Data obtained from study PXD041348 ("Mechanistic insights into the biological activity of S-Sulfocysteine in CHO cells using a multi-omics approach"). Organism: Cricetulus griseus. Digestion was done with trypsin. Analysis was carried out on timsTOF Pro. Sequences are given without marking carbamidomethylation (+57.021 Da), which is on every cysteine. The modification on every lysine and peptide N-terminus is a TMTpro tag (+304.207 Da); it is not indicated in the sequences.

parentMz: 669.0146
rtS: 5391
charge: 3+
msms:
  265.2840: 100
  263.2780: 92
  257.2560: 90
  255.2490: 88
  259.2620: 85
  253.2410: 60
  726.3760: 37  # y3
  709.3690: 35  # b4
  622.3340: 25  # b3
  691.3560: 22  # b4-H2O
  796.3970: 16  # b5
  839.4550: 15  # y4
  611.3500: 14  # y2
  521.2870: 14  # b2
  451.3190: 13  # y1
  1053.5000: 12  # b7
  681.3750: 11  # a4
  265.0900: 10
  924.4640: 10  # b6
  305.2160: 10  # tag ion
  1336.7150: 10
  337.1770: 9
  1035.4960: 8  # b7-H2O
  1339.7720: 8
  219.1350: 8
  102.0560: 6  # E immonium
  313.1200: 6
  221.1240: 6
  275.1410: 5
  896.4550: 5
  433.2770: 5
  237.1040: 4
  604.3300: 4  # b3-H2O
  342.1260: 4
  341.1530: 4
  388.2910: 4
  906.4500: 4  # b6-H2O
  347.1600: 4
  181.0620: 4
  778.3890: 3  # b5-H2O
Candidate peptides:
1. TDTSSQELLDCK (99%)
Mods: only the fixed ones
Molecular formula: C71[13C]14H143N17[15N]4O31S
Calculated monoisotopic mass: 2004.0331 Da
Precursor mass error: -5.5 ppm
Explained intensity: 30%
Cleavages seen: 10 of 11
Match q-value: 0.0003
Residues the ladder does not order: T1-D2